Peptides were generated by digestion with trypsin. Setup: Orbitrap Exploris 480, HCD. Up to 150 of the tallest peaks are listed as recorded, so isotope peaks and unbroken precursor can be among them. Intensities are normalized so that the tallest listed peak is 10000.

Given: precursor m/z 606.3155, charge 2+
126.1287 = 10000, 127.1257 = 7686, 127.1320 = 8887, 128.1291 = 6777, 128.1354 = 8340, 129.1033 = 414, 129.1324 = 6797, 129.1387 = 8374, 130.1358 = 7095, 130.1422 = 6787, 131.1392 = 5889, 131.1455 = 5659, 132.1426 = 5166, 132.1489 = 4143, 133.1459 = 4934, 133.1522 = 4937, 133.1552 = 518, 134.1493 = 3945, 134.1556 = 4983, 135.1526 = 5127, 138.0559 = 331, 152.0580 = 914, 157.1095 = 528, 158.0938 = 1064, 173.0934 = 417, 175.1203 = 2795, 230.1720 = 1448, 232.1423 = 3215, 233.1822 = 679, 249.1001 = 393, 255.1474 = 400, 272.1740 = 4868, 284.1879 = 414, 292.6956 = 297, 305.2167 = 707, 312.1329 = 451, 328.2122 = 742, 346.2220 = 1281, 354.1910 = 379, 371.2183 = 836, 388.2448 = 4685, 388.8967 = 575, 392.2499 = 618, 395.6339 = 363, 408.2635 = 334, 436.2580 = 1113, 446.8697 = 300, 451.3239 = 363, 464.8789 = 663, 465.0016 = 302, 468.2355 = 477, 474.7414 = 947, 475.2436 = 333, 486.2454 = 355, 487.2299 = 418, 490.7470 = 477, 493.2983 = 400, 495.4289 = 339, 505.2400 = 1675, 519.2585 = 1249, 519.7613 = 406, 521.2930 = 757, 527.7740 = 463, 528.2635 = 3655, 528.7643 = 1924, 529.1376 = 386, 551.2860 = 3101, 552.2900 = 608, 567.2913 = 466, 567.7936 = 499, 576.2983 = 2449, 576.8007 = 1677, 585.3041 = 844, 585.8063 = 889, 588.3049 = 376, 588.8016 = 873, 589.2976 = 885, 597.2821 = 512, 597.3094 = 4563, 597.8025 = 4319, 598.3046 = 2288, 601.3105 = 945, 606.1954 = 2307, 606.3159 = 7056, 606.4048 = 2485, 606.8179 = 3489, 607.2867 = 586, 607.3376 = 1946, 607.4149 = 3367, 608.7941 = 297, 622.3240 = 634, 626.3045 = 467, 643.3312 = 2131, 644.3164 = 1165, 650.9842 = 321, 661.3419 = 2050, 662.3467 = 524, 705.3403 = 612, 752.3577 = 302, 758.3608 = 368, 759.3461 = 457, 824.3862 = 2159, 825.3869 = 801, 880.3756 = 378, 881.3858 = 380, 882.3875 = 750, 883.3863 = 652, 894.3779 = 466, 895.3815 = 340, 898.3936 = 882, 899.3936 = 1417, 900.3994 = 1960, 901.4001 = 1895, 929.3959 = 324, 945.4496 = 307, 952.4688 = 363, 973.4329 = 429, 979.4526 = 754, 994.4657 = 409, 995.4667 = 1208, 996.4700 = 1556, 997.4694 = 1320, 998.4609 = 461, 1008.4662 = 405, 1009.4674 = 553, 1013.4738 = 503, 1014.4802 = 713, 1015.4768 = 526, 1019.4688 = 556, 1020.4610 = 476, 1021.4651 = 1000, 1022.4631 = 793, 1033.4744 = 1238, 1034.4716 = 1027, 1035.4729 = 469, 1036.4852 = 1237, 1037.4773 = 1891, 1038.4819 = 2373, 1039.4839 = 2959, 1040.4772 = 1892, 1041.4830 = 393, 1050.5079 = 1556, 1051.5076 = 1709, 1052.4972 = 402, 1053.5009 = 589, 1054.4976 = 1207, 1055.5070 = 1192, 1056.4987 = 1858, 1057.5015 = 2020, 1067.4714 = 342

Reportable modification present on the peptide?
Yes. On the peptide: a TMTpro tag on the N-terminus.

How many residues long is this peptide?
8 residues.

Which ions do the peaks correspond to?
reporter ion (126.1287) | reporter ion (127.1320) | reporter ion (129.1387) | reporter ion (128.1354) | reporter ion (127.1257) | reporter ion (130.1358) | prec^2+ (606.3159) | reporter ion (129.1324) | reporter ion (130.1422) | reporter ion (128.1291) | reporter ion (131.1392) | reporter ion (131.1455) | reporter ion (132.1426) | reporter ion (135.1526) | reporter ion (134.1556) | reporter ion (133.1522) | reporter ion (133.1459) | y3 (388.2448) | prec-H2O^2+ (597.3094) | prec-NH3^2+ (597.8025) | reporter ion (132.1489) | reporter ion (134.1493) | prec^2+ isotope (606.8179) | y2 (232.1423) | b2 (551.2860) | y1 (175.1203) | prec-NH3^2+ isotope (598.3046) | b5 (824.3862) | y6-H2O (643.3312) | y6 (661.3419) | b7^2+ (519.2585) | y6-NH3 (644.3164) | b1 (436.2580) | y1-NH3 (158.0938) | y3-NH3 (371.2183) | b5 isotope (825.3869) | cleaved tag (305.2167) | b3 (622.3240) | b2 isotope (552.2900) | y1-H2O (157.1095) | y6 isotope (662.3467) | reporter ion (133.1552) | b6^2+ (490.7470) | y7-NH3 (759.3461) | b7^2+ isotope (519.7613) | y7-H2O (758.3608) | y4-NH3 (486.2454) | a1 (408.2635)

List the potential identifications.
[TMTpro]-MDASDRGR
ID confidence: 98%